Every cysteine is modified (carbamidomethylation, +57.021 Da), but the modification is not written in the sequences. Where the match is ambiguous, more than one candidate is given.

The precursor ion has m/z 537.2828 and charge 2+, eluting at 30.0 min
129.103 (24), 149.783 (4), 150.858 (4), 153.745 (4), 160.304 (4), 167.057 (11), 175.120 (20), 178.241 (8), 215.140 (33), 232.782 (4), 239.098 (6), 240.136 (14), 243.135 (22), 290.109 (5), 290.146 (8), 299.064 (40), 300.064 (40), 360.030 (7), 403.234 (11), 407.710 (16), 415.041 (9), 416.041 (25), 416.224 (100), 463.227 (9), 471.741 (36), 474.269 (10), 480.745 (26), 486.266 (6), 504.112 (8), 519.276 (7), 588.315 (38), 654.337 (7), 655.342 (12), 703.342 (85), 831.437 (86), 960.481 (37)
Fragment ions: 175.120 is y1+ +R, 290.146 is y2+ +D, 403.234 is y3+ +L, 474.269 is y4+ +A, 588.315 is y5+ +N, 703.342 is y6+ +D, 831.437 is y7+ +K, 416.224 is y7++, 960.481 is y8+ +E, 480.745 is y8++, 243.135 is b2+ +IE, 407.710 is y7-NH3++, 471.741 is y8-H2O++, 215.140 is a2+
Best hit: IEKDNALDR
Confidence: 0.99
Mods: none
Calculated monoisotopic mass: 1072.5513 Da
Mass error: -0.2 ppm
Bond coverage: 8 of 8
Protein: Tropomyosin isoforms a/b/d/f (lev-11, Q22866)
Taxon: Caenorhabditis elegans
Neutral mass: 1072.551 Da

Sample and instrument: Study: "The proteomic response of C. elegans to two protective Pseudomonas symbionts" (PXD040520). Sample organism: Caenorhabditis elegans. The sample: material: whole body; genotype: wild type; treatment: Pseudomonas lurida MYb11; time: 12 h post L4 (young adult); medium: peptone-free medium plates. Cleavage enzyme: trypsin. Instrument: Orbitrap Fusion Lumos; fragmentation: HCD.